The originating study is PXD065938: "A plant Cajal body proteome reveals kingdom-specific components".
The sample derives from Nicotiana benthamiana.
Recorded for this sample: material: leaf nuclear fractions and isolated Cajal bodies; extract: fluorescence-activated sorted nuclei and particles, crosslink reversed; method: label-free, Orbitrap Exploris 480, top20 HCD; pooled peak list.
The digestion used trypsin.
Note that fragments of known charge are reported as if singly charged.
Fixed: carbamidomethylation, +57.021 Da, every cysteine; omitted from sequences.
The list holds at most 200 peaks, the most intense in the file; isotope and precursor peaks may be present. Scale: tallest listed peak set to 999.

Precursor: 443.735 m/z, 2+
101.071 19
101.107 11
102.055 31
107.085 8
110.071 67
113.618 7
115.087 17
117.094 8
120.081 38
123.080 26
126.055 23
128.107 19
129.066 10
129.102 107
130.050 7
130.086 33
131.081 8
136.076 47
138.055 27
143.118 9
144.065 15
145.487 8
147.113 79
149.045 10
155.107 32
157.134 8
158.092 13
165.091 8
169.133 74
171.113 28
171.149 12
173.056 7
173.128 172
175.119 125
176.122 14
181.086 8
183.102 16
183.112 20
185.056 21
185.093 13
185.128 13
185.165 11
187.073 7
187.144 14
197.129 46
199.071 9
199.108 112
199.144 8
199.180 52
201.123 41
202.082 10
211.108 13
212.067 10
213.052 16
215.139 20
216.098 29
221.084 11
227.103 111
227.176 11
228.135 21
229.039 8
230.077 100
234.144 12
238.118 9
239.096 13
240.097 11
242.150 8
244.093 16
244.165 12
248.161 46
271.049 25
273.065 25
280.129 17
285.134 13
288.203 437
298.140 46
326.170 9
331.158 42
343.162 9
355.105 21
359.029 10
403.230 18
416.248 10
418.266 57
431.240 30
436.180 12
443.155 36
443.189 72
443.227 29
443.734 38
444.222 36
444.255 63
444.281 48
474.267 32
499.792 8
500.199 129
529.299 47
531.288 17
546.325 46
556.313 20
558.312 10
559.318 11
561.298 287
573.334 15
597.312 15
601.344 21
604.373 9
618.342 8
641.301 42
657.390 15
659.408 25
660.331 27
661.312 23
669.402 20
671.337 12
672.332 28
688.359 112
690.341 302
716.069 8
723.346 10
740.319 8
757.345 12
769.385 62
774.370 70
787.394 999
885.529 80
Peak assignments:
immonium E 102.055
y1-NH3 158.092
a2 169.133
y1 175.119
y1 isotope 176.122
int. AD 187.073
b2 197.129
int. PE-CO 199.108
int. PE 227.103
y2 288.203
b3 326.170
y3 403.230
parent^2+ 443.734
y4 474.267
int. PESAD 500.199
y5 561.298
y6-H2O 672.332
y6 690.341
y7-H2O 769.385
y7 787.394
Interpretation: VPESADLR, 0.99
PTMs: none
Formula: C37H63N11O14
Calculated monoisotopic mass: 885.4556 Da
Explained intensity: 51%
Bond coverage: 7 of 7
Precursor neutral mass: 885.455 Da
Residues whose order the peaks leave open: none